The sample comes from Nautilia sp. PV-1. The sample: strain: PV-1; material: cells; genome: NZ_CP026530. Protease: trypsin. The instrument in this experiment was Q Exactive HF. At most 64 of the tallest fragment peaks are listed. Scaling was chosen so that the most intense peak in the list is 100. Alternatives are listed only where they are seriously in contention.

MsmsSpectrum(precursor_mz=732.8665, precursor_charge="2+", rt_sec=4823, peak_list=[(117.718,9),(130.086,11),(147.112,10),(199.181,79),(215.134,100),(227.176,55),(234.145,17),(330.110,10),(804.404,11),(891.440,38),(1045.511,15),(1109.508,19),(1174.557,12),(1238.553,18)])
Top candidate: LLEAM(+15.99)SDDLNISK, very strong, 99%
PTMs: oxidation on M5
Formula: C61H105N15O24S
Theoretical neutral mass: 1463.7178 Da
Error: +0.5 ppm
Backbone bonds with an ion: 6 of 12
From protein: Cysteine--tRNA ligase (cysS, B9L9P4)
Residues: 344-356
Precursor neutral mass: 1463.718 Da
Annotation: 130.086 y1-NH3, 147.112 y1, 199.181 a2, 227.176 b2, 234.145 y2, 804.404 y7, 891.440 y8, 1045.511 y10-CH4SO, 1109.508 y10, 1174.557 y11-CH4SO, 1238.553 y11